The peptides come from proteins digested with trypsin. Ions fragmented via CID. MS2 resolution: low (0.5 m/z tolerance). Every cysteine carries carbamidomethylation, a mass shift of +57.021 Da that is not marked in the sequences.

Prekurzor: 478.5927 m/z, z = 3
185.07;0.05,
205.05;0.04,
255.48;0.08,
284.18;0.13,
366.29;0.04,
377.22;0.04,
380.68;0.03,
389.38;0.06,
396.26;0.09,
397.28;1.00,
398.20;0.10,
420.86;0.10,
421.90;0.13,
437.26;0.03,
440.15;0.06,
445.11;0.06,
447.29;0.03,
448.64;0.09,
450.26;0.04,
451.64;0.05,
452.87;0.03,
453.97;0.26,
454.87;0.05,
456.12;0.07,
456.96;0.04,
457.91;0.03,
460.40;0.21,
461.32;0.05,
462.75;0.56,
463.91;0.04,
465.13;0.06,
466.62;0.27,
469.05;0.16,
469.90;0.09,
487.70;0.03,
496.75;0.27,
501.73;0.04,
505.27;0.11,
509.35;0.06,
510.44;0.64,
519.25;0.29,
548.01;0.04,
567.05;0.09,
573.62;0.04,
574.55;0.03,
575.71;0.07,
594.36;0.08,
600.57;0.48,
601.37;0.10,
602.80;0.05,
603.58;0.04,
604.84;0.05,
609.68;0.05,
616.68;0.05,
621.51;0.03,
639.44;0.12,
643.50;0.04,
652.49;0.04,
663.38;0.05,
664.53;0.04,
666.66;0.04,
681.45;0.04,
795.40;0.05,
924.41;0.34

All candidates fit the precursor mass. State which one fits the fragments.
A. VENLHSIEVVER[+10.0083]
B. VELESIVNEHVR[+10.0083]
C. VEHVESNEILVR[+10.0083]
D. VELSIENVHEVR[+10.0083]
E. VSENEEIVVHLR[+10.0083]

C fits best. b and y ion matches: 7 for A, 6 for B, 18 for C, 4 for D and 1 for E.

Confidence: 99%
Identified fragments:
185.07  y1
284.18  y2
397.28  y3
510.44  y4
639.44  y5
377.22  y6++
420.86  y7++
366.29  b3
681.45  b6
795.40  b7
924.41  b8
462.75  b8++
519.25  b9++
621.51  y5-H2O
447.29  b4-H2O
453.97  b8-H2O++
567.05  b10-H2O++
594.36  b5 or y10-H2O++